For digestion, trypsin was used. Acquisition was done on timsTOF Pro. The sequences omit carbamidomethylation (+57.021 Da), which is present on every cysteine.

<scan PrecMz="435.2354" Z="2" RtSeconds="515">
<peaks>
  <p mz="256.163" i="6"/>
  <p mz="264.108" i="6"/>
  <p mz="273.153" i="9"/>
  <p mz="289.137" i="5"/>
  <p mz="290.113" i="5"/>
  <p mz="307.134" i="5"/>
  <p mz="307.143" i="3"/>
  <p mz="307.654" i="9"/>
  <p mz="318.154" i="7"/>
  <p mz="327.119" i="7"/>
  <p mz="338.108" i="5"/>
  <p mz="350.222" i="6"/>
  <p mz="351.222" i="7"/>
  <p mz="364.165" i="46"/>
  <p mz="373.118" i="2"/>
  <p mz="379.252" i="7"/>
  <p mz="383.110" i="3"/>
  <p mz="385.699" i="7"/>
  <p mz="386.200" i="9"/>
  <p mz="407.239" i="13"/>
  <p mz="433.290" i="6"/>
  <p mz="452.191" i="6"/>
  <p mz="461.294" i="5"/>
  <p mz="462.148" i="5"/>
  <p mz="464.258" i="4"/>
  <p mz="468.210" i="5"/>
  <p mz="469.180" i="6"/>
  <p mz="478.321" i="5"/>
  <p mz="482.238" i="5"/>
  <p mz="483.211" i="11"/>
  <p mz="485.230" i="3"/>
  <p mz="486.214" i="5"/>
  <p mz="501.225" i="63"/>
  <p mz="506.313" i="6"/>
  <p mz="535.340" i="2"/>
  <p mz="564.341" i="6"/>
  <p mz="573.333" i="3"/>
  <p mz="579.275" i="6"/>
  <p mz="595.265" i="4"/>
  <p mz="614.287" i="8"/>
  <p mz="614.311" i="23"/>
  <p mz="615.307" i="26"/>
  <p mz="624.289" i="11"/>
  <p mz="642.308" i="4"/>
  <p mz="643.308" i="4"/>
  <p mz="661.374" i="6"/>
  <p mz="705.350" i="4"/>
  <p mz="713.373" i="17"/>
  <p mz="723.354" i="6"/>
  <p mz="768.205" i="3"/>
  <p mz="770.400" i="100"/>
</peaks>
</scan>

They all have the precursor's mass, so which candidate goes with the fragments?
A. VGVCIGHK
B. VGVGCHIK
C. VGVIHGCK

C

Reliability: 0.99
Ions assigned: y_2 307.143 | y_3 364.165 | y_4 501.225 | y_5 614.311 | y_5++ 307.654 | y_6 713.373 | y_7 770.400 | y_7++ 385.699 | b_3 256.163 | b_5 506.313 | b_7 723.354 | y_2-NH3 290.113 | y_4-H2O 483.211 | b_7-H2O 705.350 | GVIH internal 407.239